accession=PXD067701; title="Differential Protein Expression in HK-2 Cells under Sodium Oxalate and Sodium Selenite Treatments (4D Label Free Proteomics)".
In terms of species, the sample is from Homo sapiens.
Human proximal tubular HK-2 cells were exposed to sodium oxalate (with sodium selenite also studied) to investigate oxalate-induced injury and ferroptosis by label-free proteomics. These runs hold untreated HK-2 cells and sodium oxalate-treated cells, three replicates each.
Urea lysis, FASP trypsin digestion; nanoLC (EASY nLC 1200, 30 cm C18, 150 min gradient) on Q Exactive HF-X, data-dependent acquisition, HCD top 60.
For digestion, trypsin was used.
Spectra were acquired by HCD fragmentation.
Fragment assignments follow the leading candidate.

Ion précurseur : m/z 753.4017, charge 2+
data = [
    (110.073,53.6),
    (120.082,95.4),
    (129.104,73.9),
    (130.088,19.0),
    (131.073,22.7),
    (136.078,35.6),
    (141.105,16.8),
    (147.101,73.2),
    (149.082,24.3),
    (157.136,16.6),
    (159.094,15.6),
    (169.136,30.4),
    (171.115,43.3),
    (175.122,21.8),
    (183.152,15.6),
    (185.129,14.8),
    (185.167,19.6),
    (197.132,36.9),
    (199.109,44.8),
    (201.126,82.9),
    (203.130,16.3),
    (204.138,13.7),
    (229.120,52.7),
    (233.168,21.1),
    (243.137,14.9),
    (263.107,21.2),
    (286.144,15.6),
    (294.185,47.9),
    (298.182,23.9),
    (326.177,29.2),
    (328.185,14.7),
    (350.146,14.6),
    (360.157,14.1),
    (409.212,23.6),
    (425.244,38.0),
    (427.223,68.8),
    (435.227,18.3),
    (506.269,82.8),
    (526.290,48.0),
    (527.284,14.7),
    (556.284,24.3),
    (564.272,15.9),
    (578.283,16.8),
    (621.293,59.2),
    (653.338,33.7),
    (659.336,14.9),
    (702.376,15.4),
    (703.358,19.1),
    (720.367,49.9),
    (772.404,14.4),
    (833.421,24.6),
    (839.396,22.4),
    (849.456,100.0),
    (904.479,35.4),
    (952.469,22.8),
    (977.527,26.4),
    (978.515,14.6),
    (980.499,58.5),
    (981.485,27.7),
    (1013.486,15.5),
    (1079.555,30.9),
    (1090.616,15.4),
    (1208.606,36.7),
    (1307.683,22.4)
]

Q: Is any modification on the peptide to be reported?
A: No, there is none to report.

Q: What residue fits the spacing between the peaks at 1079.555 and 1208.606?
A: They sit 129.051 apart, and that matches glutamate (E) (residue mass 129.043).

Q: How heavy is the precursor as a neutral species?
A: That works out to 1504.789 Da: (m/z − 1.00728) × 2.

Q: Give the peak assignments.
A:
294.185,y2 +FK
409.212,y3 +D
506.269,y4 +P
653.338,y5 +F
849.456,y7 +PV
980.499,y8 +M
1079.555,y9 +V
1208.606,y10 +E
1307.683,y11 +V
199.109,b2 +TP
298.182,b3 +V
427.223,b4 +E
526.290,b5 +V
129.104,y1-H2O
130.088,y1-NH3
171.115,a2
360.157,int. FPD
425.244,int. PVEV
556.284,int. PVEVM
120.082,Imm-F

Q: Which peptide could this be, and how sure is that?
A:
  TPVEVMPVFPDFK - high

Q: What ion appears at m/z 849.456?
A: What appears at m/z 849.456 is y7, namely the last 7 residues (PVFPDFK), charge 1+.